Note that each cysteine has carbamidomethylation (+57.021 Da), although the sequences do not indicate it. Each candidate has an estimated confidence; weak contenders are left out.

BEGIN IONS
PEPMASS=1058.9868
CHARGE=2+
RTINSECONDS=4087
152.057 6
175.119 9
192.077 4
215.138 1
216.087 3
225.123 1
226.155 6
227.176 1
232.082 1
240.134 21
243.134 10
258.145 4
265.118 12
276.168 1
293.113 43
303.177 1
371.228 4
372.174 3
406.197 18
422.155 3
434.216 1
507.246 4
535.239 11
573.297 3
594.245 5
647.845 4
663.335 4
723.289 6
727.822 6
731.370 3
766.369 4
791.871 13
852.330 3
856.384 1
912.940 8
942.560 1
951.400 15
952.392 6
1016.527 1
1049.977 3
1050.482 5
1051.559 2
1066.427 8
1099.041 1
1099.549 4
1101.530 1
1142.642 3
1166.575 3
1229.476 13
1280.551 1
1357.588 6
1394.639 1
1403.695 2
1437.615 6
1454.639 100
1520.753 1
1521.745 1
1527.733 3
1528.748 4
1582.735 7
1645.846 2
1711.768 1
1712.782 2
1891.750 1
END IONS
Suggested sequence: YELEKPKYDVEECMQR - 0.99
Modified residues: only the fixed ones; Calculated monoisotopic mass: 2115.9605 Da; Error: -0.7 ppm; Share of listed intensity explained: 81%; Cleavages seen: 13 of 15; Species: Ruegeria pomeroyi; Stretches of unproven order: Y1-E2, K7-Y8
Peak assignments:
y1: 175.12
internal-EL-28: 215.14
internal-EL-18: 225.12
internal-KP: 226.16
internal-EK-18: 240.13
internal-EL: 243.13
internal-EK: 258.15
a2: 265.12
b2: 293.11
y2: 303.18
internal-LEK: 371.23
internal-ELE: 372.17
b3: 406.20
y3: 434.22
a4: 507.25
b4: 535.24
y4: 594.25
b5: 663.34
y5: 723.29
y11(2+): 727.82
y12(2+): 791.87
y6: 852.33
y13(2+): 856.38
y14(2+): 912.94
y7: 951.40
parent-18(2+): 1049.98
parent-17(2+): 1050.48
y8: 1066.43
b9: 1166.58
y10: 1357.59
y11-17: 1437.62
y11: 1454.64
y12: 1582.74
y13: 1711.77
y13 isotope: 1712.78

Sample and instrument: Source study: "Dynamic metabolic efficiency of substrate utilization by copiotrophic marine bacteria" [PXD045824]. Species listed for the study: Alteromonas macleodii and Ruegeria pomeroyi DSS-3. Recorded for this sample: strain: DSS-3; material: cells; medium: glucose + acetate. Cleaved with trypsin. The instrument used was Orbitrap Fusion.